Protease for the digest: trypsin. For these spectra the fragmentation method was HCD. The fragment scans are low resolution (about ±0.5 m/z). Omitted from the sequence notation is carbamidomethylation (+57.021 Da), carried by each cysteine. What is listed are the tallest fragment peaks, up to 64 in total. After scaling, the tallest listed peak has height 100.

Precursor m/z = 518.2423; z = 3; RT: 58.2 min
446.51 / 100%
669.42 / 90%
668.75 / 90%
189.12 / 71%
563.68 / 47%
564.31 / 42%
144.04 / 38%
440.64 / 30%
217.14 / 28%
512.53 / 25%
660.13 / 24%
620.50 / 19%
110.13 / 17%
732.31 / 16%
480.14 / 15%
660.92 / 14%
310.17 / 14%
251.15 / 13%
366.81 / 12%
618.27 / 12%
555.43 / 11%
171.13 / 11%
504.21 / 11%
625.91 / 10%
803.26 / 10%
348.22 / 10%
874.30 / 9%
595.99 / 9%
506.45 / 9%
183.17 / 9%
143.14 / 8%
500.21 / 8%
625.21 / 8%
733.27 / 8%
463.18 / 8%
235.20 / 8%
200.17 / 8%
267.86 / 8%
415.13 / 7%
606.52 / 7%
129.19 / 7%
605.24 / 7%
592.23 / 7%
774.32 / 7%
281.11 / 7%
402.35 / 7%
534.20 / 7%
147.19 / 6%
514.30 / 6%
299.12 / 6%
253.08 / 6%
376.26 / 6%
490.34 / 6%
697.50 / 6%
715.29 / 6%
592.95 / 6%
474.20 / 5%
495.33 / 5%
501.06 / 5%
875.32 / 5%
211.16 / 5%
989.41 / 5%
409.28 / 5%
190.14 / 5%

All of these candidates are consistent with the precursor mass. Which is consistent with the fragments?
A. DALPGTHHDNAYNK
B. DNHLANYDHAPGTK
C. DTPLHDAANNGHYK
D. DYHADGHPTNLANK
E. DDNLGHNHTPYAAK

The answer is C, DTPLHDAANNGHYK.

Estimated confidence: 99%
Peak assignments:
mz,ion
147.19,y(1)
310.17,y(2)
504.21,y(4)
618.27,y(5)
732.31,y(6)
803.26,y(7)
874.30,y(8)
989.41,y(9)
495.33,y(9)++
563.68,y(10)++
620.50,y(11)++
668.75,y(12)++
446.51,y(12)+++
480.14,y(13)+++
217.14,b(2)
715.29,y(6)-NH3
189.12,a(2)
366.81,y(6)++ or b(7)-H2O++
512.53,precursor-H2O+++
110.13,immonium H
733.27,y(6) 13C
875.32,y(8) 13C